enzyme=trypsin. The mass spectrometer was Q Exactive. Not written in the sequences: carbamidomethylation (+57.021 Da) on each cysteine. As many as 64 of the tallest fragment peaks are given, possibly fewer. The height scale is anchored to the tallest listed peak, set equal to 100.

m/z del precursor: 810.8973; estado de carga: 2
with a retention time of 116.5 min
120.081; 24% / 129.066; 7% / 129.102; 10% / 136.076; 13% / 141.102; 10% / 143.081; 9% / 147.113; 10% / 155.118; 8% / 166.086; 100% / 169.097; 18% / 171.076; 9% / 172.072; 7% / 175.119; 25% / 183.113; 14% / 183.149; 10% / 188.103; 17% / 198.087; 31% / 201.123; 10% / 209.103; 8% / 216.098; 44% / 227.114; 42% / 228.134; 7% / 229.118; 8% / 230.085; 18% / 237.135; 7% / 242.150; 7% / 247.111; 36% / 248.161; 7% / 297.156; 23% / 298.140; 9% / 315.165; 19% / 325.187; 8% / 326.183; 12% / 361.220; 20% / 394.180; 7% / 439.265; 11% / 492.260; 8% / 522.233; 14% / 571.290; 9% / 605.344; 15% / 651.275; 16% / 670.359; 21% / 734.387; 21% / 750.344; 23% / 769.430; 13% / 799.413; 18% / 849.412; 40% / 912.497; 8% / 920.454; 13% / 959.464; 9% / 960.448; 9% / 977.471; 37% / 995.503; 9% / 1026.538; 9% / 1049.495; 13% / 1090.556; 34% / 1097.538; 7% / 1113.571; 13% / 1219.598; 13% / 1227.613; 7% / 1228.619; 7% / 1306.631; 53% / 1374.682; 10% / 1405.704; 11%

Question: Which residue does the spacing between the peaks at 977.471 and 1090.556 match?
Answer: A gap of 113.085 fits leucine or isoleucine (L/I), residue mass 113.084.

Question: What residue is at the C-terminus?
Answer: Arginine, R.

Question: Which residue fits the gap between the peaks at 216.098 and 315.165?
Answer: The gap equals 99.067 and corresponds to valine (V), which has a residue mass of 99.068.

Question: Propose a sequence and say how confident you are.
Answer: NTVSELQDELMSVR (confidence 0.99)

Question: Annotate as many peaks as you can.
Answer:
m/z 175.119: y1
m/z 183.113: internal TV-H2O
m/z 188.103: a2
m/z 198.087: b2-H2O
m/z 201.123: internal TV
m/z 216.098: b2
m/z 242.150: internal LQ
m/z 297.156: b3-H2O
m/z 298.140: b3-NH3
m/z 315.165: b3
m/z 361.220: y3
m/z 492.260: y4
m/z 605.344: y5
m/z 734.387: y6
m/z 849.412: y7
m/z 959.464: y8-H2O
m/z 960.448: y8-NH3
m/z 977.471: y8
m/z 1090.556: y9
m/z 1219.598: y10
m/z 1306.631: y11
m/z 1405.704: y12

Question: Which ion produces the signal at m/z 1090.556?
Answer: At m/z 1090.556: y9, corresponding to the last 9 residues (LQDELMSVR), charge 1+.

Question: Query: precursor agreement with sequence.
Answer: By calculation the m/z is 810.8985, which means an error of -1.5 ppm.

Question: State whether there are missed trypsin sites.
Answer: No missed cleavages.